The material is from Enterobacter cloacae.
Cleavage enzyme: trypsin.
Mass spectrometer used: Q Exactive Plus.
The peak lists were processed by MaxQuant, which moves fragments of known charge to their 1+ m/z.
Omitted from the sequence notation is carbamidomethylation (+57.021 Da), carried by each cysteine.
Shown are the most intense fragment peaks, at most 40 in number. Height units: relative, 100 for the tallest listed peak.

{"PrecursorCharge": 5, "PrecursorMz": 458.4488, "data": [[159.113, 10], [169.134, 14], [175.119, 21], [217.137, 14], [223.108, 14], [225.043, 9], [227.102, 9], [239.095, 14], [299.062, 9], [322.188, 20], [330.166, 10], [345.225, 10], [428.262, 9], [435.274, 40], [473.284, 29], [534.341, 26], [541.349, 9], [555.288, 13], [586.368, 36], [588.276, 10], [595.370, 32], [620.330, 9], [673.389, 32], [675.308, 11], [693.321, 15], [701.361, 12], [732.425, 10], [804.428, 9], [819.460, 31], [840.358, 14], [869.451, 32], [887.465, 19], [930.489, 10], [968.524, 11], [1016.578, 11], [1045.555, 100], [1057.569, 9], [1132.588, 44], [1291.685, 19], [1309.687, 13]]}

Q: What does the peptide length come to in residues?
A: 21 amino acid residues.

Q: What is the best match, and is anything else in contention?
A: SYSHLLVSVAVSPESHHLVAR, probability 0.99

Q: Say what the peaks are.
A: 175.12: y1; 223.11: a2; 227.10: int(PE); 345.23: y3; 588.28: b5; 595.37: y5; 701.36: b6; 732.43: y6; 819.46: y7; 869.45: b8-H2O; 887.47: b8; 930.49: y8-H2O; 968.52: b9-H2O; 1045.56: y9; 1057.57: b10; 1132.59: y10

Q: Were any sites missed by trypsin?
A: Zero.

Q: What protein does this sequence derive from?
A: Universal stress protein (DA103_05005, A0A2T4Y2V5), residues 2 to 22 (shared; other genes: 1).

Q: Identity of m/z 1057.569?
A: m/z 1057.569, ion b10, the first 10 residues (SYSHLLVSVA), charge 1+.